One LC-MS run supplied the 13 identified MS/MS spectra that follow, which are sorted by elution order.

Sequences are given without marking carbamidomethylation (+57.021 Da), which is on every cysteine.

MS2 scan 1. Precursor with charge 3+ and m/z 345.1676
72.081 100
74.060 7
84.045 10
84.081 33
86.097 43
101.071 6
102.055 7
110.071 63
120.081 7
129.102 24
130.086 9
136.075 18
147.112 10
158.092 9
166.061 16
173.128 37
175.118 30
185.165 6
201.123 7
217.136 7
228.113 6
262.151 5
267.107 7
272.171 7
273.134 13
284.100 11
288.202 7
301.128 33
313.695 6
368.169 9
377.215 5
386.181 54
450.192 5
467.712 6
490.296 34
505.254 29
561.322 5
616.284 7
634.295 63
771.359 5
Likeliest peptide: VYHEGCLR
Probability: 99%
PTMs: only the fixed ones | Bond coverage: 6 of 7 | Protein: EF-hand domain-containing protein (MEDL_6919, A0A8S3QD65) | Position in protein: 136-143 | Residues the ladder does not order: G5-C6
Peak labels: imm. V (72.081) | imm. E-18 (84.045) | imm. L/I (86.097) | imm. E (102.055) | imm. H (110.071) | imm. Y (136.075) | y1-17 (158.092) | y1 (175.118) | int HE (267.107) | int YH-28 (273.134) | y2 (288.202) | int YH (301.128) | y6^2+ (386.181) | y7^2+ (467.712) | y4 (505.254) | y5-18 (616.284) | y5 (634.295) | y6 (771.359)

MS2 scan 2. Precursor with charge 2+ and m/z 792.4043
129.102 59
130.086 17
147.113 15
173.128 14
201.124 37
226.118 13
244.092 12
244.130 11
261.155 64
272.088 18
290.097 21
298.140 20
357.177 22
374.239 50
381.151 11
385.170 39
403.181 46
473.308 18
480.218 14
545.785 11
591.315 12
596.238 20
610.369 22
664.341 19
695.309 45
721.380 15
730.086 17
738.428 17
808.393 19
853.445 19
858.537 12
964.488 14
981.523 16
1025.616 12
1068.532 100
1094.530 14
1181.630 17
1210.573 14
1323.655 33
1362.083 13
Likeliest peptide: LSDSLSQDQHVINK
Probability: 99%
PTMs: none | Bond coverage: 11 of 13 | Protein: Coiled-coil domain-containing protein 151-like (MEDL_2942, A0A8S3PXI5) | Position in protein: 55-68 | Residues the ladder does not order: L1-S2, D3-S4
Peak labels: y1-18 (129.102) | y1-17 (130.086) | y1 (147.113) | a2 (173.128) | b2 (201.124) | int QD (244.092) | y2-17 (244.130) | y2 (261.155) | int SDS-18 (272.088) | int SDS (290.097) | b3-18 (298.140) | y3 (374.239) | int DQH (381.151) | b4-18 (385.170) | b4 (403.181) | y4 (473.308) | int DQHV (480.218) | y10^2+ (591.315) | y5 (610.369) | y6 (738.428) | y7 (853.445) | y8-17 (964.488) | y8 (981.523) | y9 (1068.532) | y10 (1181.630) | b11 (1210.573) | b12 (1323.655)

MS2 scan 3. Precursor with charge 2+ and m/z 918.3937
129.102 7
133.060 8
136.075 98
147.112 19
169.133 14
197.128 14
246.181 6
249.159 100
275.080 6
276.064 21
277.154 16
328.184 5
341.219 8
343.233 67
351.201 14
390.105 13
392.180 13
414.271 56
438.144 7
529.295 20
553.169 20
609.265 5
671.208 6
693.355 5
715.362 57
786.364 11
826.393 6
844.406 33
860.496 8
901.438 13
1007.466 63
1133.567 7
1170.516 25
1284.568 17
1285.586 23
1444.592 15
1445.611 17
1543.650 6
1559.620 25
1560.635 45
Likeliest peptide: YIDCNYYEGEDAPVK
Probability: 99%
PTMs: only the fixed ones | Bond coverage: 12 of 14 | Protein: NADH dehydrogenase [ubiquinone] 1 beta subcomplex subunit 10 (MEDL_31146, A0A8S3SAQ3) | Position in protein: 91-105 | Residues the ladder does not order: Y1-I2, G9-E10
Peak labels: y1-18 (129.102) | imm. Y (136.075) | y1 (147.112) | int PV-28 (169.133) | int PV (197.128) | y2 (246.181) | a2 (249.159) | int CN (275.080) | int DC (276.064) | b2 (277.154) | y3 (343.233) | int DCN (390.105) | b3 (392.180) | y4 (414.271) | int CNY (438.144) | y5 (529.295) | int DCNY (553.169) | y7 (715.362) | y8-18 (826.393) | y8 (844.406) | y9 (1007.466) | y10 (1170.516) | y11 (1284.568) | y12 (1444.592) | y13 (1559.620) | y13 M+1 (1560.635)

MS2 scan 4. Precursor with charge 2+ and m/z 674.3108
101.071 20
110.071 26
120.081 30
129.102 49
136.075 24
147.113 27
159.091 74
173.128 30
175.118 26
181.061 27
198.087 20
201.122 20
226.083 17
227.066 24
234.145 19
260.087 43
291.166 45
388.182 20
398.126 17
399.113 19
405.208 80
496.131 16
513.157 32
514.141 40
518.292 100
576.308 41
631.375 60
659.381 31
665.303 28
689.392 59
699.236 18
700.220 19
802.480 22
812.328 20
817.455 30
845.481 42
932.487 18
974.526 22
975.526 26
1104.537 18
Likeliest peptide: QDGDDWILNGSK
Probability: 99%
PTMs: none | Bond coverage: 9 of 11 | Residues the ladder does not order: Q1-D2, G3-D4
Peak labels: a1 (101.071) | y1-18 (129.102) | y1 (147.113) | imm. W (159.091) | b2-18 (226.083) | b2-17 (227.066) | y2 (234.145) | y3 (291.166) | y4-17 (388.182) | b4-18 (398.126) | b4-17 (399.113) | y4 (405.208) | b5-18 (513.157) | b5-17 (514.141) | y5 (518.292) | y6 (631.375) | prec-18^2+ (665.303) | b6-18 (699.236) | b6-17 (700.220) | y7 (817.455) | y8 (932.487) | y10 (1104.537)

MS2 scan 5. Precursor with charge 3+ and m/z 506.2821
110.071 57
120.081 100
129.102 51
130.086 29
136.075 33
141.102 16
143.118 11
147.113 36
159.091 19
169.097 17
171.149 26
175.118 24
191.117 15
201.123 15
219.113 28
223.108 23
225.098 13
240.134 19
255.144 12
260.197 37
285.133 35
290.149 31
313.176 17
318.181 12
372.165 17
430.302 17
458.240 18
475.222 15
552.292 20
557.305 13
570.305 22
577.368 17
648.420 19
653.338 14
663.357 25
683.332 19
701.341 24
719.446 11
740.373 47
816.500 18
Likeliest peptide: VVFHSMPAAFAVLK
Probability: 99%
PTMs: none | Bond coverage: 7 of 13 | Residues the ladder does not order: V1-S5, A11-V12
Peak labels: imm. H (110.071) | imm. F (120.081) | y1-18 (129.102) | y1-17 (130.086) | int PA-28 (141.102) | y1 (147.113) | int PA (169.097) | a2 (171.149) | int AF-28 (191.117) | int AF (219.113) | int HS (225.098) | int PAA (240.134) | y2 (260.197) | int FH (285.133) | int AAF (290.149) | int FAV (318.181) | int FHS (372.165) | y4 (430.302) | int PAAFA (458.240) | b5-18 (552.292) | int PAAFAV (557.305) | b5 (570.305) | y5 (577.368) | b6-18 (683.332) | b6 (701.341) | y7 (719.446) | y8 (816.500)

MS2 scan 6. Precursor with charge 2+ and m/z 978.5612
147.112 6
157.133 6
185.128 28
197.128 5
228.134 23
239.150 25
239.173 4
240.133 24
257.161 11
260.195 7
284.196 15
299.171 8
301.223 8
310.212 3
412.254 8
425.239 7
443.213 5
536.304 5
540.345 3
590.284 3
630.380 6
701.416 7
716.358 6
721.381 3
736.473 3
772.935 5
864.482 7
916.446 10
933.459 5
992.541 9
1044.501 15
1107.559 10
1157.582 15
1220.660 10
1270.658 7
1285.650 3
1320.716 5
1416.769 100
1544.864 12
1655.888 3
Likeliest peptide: IAVQKPVLDQYAEQLIK
Probability: 99%
PTMs: none | Bond coverage: 12 of 16 | Protein: oxoglutarate dehydrogenase (succinyl-transferring) (MEDL_47223, A0A8S3TLU8) | Position in protein: 284-300 | Residues the ladder does not order: I1-A2, P6-V7, E13-L15
Peak labels: y1 (147.112) | a2 (157.133) | b2 (185.128) | int PV (197.128) | int VQ (228.134) | int QK (257.161) | y2 (260.195) | b3 (284.196) | int AVQ (299.171) | int PVL (310.212) | b4 (412.254) | int PVLD (425.239) | b5 (540.345) | y5 (630.380) | y6 (701.416) | int PVLDQY (716.358) | b7 (736.473) | y13^2+ (772.935) | y7 (864.482) | y8 (992.541) | y9 (1107.559) | y10 (1220.660) | y12 (1416.769) | y13 (1544.864) | y14-17 (1655.888)

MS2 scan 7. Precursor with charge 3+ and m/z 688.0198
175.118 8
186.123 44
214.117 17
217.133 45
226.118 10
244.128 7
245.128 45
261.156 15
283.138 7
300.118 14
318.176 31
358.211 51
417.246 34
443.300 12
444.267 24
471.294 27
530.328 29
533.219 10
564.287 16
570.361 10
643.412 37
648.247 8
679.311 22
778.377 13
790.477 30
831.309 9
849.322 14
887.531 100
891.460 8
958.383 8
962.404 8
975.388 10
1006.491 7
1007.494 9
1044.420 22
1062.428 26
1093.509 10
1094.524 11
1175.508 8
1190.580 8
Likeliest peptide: NVNSDKSDDSIPFLLVGNK
Probability: 99%
PTMs: none | Bond coverage: 10 of 18 | Protein: RALA (MEDL_5912, A0A8S3Q2M6) | Position in protein: 184-202 | Residues the ladder does not order: N1-V2, N3-D9, N18-K19
Peak labels: a2 (186.123) | b2 (214.117) | int PF-28 (217.133) | y2-17 (244.128) | int PF (245.128) | y2 (261.156) | y3 (318.176) | int IPF (358.211) | y4 (417.246) | y8^2+ (444.267) | int IPFL (471.294) | y5 (530.328) | int PFLLV (570.361) | y6 (643.412) | y7 (790.477) | y8 (887.531) | b9-17 (958.383) | b9 (975.388) | b10-18 (1044.420) | b10 (1062.428) | b11 (1175.508)

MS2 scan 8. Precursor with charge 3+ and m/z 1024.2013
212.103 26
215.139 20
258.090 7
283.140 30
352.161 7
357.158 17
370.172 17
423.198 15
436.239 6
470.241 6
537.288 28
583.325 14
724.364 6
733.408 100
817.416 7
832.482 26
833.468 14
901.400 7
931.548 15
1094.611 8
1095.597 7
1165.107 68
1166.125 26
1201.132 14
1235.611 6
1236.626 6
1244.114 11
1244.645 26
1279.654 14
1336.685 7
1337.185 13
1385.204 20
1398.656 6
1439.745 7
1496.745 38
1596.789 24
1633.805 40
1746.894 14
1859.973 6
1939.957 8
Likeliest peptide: TLSPNASAPCVLLLHGTEDYVVPVTSTTK
Probability: 99%
PTMs: only the fixed ones | Bond coverage: 16 of 28 | Protein: PCME (MEDL_7284, A0A8S3QC97) | Position in protein: 456-484 | Residues the ladder does not order: T1-L2, A6-A8, P9-L12, T17-D19, P23-V24, S26-K29
Peak labels: int PN (212.103) | b2 (215.139) | int PC (258.090) | int PNA (283.140) | int PCV (357.158) | int SPNA (370.172) | y4 (436.239) | int PCVL (470.241) | y5 (537.288) | int PCVLL (583.325) | b8-18 (724.364) | y7 (733.408) | y15^2+ (817.416) | y8 (832.482) | y9 (931.548) | y10 (1094.611) | y21^2+ (1165.107) | y23-17^2+ (1235.611) | y24^2+ (1279.654) | y25^2+ (1336.685) | y25^2+ M+1 (1337.185) | y26^2+ (1385.204) | y13 (1439.745) | y14 (1496.745) | y15 (1633.805) | y16 (1746.894) | y17 (1859.973)

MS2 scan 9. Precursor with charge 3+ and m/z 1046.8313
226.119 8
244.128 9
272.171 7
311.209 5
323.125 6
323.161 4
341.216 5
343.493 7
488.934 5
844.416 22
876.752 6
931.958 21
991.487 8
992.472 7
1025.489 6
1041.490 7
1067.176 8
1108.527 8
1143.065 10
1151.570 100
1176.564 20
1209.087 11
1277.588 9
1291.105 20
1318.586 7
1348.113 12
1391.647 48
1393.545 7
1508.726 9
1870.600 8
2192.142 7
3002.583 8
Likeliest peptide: VGSISDYDPINDRWGSVTGQFSAGTQQPR
Probability: 90%
PTMs: none | Bond coverage: 10 of 28 | Protein: LIM and SH3 domain protein Lasp,LIM zinc-binding domain-containing Nebulette,LIM and SH3 domain protein 1 (MEDL_34503, A0A8S3SQT2) | Position in protein: 257-285 | Residues the ladder does not order: V1-S3, D6-Y7, P9-D12, R13-T18, G19-Q20, S22-Q27, P28-R29
Peak labels: b3-18 (226.119) | b3 (244.128) | y2 (272.171) | y8 (844.416) | y17^2+ (931.958) | y9 (991.487) | y21-17^2+ (1143.065) | y21^2+ (1151.570) | y11 (1176.564) | y22^2+ (1209.087) | y24^2+ (1348.113) | y25^2+ (1391.647)

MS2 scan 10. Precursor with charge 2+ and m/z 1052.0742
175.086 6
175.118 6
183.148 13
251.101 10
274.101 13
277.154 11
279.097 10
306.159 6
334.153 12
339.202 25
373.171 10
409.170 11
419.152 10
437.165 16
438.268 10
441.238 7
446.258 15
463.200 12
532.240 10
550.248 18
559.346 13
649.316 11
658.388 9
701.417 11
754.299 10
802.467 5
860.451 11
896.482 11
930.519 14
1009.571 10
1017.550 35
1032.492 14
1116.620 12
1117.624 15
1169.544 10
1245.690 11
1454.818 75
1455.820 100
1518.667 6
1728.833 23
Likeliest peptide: VSADYLPLQVSGATAAIALDK
Probability: 90%
PTMs: none | Bond coverage: 9 of 20 | Protein: PTGR3 (MEDL_757, A0A8S3PQQ4) | Position in protein: 120-140 | Residues the ladder does not order: V1-D4, Y5-L6, P7-Q9, G12-A13, A18-K21
Peak labels: int SAD (274.101) | int PLQ (339.202) | b4 (373.171) | int SADY (437.165) | int PLQV (438.268) | y4 (446.258) | y5 (559.346) | b6 (649.316) | y7 (701.417) | y8 (802.467) | y10 (930.519) | y11 (1017.550) | y12 (1116.620) | y12 M+1 (1117.624) | y15 (1454.818) | y15 M+1 (1455.820)

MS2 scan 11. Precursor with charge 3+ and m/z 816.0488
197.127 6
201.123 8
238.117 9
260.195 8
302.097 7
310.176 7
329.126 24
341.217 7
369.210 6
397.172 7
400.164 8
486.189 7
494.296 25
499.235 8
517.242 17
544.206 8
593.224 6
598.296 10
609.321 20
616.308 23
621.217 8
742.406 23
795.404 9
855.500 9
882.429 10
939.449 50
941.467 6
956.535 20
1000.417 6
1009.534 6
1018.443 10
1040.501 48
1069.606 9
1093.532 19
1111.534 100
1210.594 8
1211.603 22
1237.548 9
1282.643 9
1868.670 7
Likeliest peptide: VSCLGVTEDGM[Oxidation]AVATGSWDSFLK
Probability: 99%
PTMs: oxidation on M11 | Bond coverage: 12 of 22 | Protein: Guanine nucleotide-binding protein subunit beta (MEDL_43273, A0A8S3TNI9) | Position in protein: 328-350 | Residues the ladder does not order: V1-G5, T7-G10, M11-A12, S20-F21, L22-K23
Peak labels: int VT (201.123) | y2 (260.195) | int EDG (302.097) | b3-18 (329.126) | y4 (494.296) | b5-18 (499.235) | b5 (517.242) | b6-18 (598.296) | y5 (609.321) | b6 (616.308) | y6 (795.404) | y7 (882.429) | y8 (939.449) | b10 (1018.443) | y9 (1040.501) | y10-18 (1093.532) | y10 (1111.534) | y11 (1210.594)

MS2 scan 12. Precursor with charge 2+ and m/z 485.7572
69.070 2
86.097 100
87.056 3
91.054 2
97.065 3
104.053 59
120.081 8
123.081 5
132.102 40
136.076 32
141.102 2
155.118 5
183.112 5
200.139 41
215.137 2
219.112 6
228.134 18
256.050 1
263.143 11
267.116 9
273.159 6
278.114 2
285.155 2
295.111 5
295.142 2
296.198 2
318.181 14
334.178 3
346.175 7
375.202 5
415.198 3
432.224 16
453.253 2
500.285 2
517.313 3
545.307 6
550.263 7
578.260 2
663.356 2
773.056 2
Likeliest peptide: NIFGIYMI
Probability: 99%
PTMs: none | Bond coverage: 6 of 7 | Protein: THD domain-containing protein (MEDL_58070, A0A8S3UIX5) | Position in protein: 220-227 | Residues the ladder does not order: N1-I2
Peak labels: imm. L/I (86.097) | a1 (87.056) | imm. M (104.053) | imm. F (120.081) | y1 (132.102) | imm. Y (136.076) | a2 (200.139) | b2 (228.134) | y2 (263.143) | int YM-28 (267.116) | int YM (295.111) | int IFG (318.181) | int GIY (334.178) | b3 (375.202) | b4-17 (415.198) | b4 (432.224) | a5 (517.313) | b5 (545.307)

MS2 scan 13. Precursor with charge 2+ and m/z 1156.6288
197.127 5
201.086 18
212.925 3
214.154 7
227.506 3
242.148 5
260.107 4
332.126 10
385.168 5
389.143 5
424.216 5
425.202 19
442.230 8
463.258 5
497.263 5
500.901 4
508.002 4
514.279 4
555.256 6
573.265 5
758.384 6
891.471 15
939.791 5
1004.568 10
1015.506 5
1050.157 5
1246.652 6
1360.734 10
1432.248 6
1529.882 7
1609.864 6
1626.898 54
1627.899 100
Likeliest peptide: QIAEMLPGILNQLGAESLSSLK
Probability: 90%
PTMs: none | Bond coverage: 7 of 21 | Protein: Transcription factor BTF3 (MEDL_8644, A0A8S3Q9C1) | Position in protein: 117-138 | Residues the ladder does not order: Q1-I2, A3-E4, P7-L10, N11-Q12, G14-K22
Peak labels: int AE (201.086) | a2 (214.154) | b2 (242.148) | int AEM (332.126) | b4-18 (424.216) | b4-17 (425.202) | b4 (442.230) | b5-18 (555.256) | b5 (573.265) | y9 (891.471) | y10 (1004.568) | y12 (1246.652) | y16-17 (1609.864) | y16 (1626.898) | y16 M+1 (1627.899)

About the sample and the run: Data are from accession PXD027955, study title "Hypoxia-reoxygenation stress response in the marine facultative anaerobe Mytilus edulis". Sample origin: Mytilus edulis. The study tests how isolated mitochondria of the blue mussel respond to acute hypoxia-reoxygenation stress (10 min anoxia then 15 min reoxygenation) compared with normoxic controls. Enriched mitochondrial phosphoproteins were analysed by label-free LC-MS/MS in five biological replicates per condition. Recorded for this sample: material: digestive gland mitochondria; extract: phosphoprotein enrichment; treatment: hypoxia-reoxygenation (10 min anoxia, 15 min reoxygenation). Peptides were generated by digestion with trypsin. Acquired on Q Exactive.